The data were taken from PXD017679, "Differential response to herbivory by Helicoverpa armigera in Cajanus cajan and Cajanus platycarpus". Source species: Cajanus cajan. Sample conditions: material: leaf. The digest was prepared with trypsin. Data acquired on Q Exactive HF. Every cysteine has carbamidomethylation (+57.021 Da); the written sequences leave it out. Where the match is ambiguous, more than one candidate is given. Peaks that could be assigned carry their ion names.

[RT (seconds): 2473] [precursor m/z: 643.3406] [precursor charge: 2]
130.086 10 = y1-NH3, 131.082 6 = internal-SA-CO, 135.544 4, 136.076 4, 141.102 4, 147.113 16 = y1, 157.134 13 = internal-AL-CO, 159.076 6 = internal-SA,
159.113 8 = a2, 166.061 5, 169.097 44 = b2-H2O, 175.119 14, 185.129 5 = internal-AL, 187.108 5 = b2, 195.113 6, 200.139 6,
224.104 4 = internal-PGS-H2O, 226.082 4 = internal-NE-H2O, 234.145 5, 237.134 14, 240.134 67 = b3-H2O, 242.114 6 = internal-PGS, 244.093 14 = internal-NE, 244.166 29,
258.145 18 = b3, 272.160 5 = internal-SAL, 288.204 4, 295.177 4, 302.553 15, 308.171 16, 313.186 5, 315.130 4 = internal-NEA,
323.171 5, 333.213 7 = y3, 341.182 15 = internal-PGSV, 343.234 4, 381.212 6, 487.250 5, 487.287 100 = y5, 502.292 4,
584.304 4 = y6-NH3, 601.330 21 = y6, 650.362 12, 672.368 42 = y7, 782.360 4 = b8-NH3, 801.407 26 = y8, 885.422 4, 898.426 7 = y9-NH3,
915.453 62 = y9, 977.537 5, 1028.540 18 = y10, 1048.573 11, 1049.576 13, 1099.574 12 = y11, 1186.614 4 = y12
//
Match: VSALNEANPGSVK
Estimated probability: 0.99
PTMs: none
Theoretical neutral mass: 1284.6674 Da
Precursor error: -0.6 ppm
Explained intensity: 73%
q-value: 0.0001
Source protein: UPF0424 protein C1orf128 family (KK1_047256, A0A151QPC0)
Location: 29-41
Taxon: Cajanus cajan
Measured neutral mass: 1284.667 Da
Order not shown by the fragments: P9-G10, S11-V12